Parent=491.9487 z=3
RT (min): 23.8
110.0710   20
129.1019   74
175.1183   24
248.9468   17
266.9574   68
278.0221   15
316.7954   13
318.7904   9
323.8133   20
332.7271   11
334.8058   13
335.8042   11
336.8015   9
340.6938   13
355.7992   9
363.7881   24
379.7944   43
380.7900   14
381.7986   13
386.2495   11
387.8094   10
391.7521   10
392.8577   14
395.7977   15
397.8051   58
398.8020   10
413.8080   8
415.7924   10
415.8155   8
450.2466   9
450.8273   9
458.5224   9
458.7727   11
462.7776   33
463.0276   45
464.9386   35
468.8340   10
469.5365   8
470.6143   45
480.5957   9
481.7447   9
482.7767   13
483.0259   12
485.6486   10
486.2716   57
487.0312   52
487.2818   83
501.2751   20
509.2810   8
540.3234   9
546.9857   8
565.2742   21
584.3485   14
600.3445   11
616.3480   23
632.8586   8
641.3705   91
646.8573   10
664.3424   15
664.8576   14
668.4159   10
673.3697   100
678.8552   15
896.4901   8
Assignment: KNVRAQLVDM[Oxidation]KR
Match confidence: 99%
Lower-ranked matches: none found
Formula: C61H112N22O18S; Calculated mass: 1472.8246 Da; Explained intensity: 33%; Cleavages seen: 6 of 11; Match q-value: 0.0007; From protein: Fibrinogen alpha chain (FGA, P02671); Precursor neutral mass: 1472.824 Da
Fragment assignments:
* 673.37 = y11++
* 641.37 = y11-CH4SO++
* 486.27 = precursor-NH3+++
* 470.61 = precursor-CH4SO+++
* 175.12 = y1
* 616.35 = y10++
* 565.27 = y4
* 501.28 = y4-CH4SO
* 664.34 = y5
* 664.86 = y11-NH3++
* 584.35 = y10-CH4SO++
* 340.69 = b6-NH3++
* 386.25 = y3-CH4SO
* 600.34 = y5-CH4SO
* 450.25 = y3

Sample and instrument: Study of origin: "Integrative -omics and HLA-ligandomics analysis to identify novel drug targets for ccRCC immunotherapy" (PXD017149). The sample analysed here came from Homo sapiens. Experimental condition: material: tumor tissue; clinical group: clear cell renal cell carcinoma; extract: HLA class II peptides (Tü39 and L243 immunoprecipitation). The peptides under study were measured in the absence of a protease digestion step. Precursors were fragmented using HCD; instrument: LTQ Orbitrap.